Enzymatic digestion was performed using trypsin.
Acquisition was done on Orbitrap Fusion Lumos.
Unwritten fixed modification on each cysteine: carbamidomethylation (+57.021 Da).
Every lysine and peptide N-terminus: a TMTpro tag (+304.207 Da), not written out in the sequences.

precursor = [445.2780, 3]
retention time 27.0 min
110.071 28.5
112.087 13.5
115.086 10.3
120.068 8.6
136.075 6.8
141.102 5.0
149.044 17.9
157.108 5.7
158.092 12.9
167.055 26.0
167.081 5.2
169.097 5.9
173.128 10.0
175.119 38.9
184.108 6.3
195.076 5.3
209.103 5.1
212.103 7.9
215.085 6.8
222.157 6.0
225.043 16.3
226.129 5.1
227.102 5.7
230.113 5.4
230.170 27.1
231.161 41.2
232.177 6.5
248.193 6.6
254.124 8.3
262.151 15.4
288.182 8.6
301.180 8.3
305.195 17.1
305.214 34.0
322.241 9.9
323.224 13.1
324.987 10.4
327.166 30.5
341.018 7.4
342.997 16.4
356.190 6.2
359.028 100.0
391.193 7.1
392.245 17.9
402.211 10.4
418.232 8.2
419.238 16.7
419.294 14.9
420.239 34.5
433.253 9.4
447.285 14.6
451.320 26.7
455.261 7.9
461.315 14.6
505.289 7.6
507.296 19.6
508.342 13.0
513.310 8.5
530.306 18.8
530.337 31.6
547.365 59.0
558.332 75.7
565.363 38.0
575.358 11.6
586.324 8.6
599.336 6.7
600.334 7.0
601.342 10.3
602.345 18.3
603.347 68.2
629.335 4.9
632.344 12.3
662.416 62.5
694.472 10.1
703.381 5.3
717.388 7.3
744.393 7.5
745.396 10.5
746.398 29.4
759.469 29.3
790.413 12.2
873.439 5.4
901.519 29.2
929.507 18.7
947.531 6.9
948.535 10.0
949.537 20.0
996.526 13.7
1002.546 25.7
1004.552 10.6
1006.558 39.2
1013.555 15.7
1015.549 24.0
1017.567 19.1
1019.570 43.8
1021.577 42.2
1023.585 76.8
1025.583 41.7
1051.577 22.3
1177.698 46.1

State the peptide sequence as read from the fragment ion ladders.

Given a precursor m/z of 445.2780 and a charge of 3+, the neutral mass equals 1332.812 Da.

The y series goes from the C-terminus, and its starting value is water plus a proton (19.018):
y1 451.320: +432.302 = K(+304.21)
y2 508.342: +57.022 = G
y3 565.363: +57.021 = G
y4 662.416: +97.053 = P
y5 759.469: +97.053 = P
How far from the last y ion to MH+? 574.35 = possibly N + R, after taking off the terminal +304.21 (order not shown)

b ladder as read from the N-terminus, with a proton (1.007) as the base:
b1 461.315: +460.308 = R with the terminal +304.21
b2 575.358: +114.043 = N

The match is RNPPGGK (calculated mass 1332.812 Da).

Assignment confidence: firm
Fragment annotation:
* 558.332 = b(2)-NH3
* 662.416 = y(4)
* 547.365 = a(2)
* 231.161 = b(1)^2
* 565.363 = y(3)
* 305.214 = intact tag
* 759.469 = y(5)
* 451.320 = y(1)
* 461.315 = b(1)
* 112.087 = imm(R-NH3)
* 508.342 = y(2)
* 575.358 = b(2)
* 433.253 = b(6)-H2O^2
* 288.182 = b(2)^2
* 212.103 = int PGG